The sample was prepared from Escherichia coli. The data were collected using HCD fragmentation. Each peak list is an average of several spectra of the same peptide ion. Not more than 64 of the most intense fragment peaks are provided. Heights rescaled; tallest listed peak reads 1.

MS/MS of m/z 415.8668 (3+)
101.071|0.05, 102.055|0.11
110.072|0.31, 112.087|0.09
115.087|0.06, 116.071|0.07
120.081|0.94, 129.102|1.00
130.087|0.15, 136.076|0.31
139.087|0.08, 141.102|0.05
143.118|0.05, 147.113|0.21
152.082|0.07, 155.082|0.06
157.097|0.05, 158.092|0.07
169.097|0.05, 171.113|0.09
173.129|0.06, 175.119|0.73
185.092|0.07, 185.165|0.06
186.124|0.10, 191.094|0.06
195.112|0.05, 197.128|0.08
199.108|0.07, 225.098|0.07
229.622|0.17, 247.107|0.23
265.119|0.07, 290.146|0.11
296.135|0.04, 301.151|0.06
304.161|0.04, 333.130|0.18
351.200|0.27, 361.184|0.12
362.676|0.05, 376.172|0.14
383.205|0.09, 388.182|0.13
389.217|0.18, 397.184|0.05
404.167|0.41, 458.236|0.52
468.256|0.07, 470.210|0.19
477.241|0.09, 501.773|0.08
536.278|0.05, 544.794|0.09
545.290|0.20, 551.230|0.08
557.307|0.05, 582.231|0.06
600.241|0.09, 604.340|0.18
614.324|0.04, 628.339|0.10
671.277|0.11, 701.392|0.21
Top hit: EYTSHAVPADR
Confidence: 0.99
Theoretical neutral mass: 1244.5786 Da
Bond coverage: 8 of 10
Fragment ions:
175.119 → y1+
290.146 → y2+
361.184 → y3+
458.236 → y4+
229.622 → y4++
557.307 → y5+
628.339 → y6+
383.205 → y7++
477.241 → y9++
158.092 → y1-NH3+
600.241 → b5-H2O+
671.277 → b6-H2O+
102.055 → a1+
265.119 → a2+
296.135 → internal SHA
397.184 → internal TSHA
110.072 → imm H
112.087 → imm R-NH3
136.076 → imm Y